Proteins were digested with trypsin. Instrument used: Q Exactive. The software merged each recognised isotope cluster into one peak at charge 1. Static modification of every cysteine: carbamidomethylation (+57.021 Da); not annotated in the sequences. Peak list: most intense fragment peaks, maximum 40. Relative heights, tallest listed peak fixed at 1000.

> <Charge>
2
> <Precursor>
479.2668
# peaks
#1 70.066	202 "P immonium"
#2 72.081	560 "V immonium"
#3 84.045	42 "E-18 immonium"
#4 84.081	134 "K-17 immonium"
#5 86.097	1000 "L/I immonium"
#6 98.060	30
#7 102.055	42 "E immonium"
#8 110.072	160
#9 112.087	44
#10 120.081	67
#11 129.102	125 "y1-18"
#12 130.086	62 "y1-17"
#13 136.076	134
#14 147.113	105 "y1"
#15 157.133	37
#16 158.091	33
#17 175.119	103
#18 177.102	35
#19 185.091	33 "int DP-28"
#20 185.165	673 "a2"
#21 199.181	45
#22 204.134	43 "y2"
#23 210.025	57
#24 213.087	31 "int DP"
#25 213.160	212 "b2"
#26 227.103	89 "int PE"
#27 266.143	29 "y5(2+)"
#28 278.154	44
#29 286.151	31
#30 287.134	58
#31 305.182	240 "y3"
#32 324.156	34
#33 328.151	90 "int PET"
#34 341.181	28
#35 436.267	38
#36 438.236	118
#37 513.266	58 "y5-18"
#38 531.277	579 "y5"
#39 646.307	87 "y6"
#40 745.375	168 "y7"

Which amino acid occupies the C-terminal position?
K = lysine.

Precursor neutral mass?
Neutral mass = 2 × (m/z − 1.00728) = 956.519 Da.

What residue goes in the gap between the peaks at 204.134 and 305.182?
The gap comes to 101.048. The residue that fits is threonine (T), residue mass 101.048.

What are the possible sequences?
* VIVDPETGK: 99%

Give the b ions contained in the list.
b2.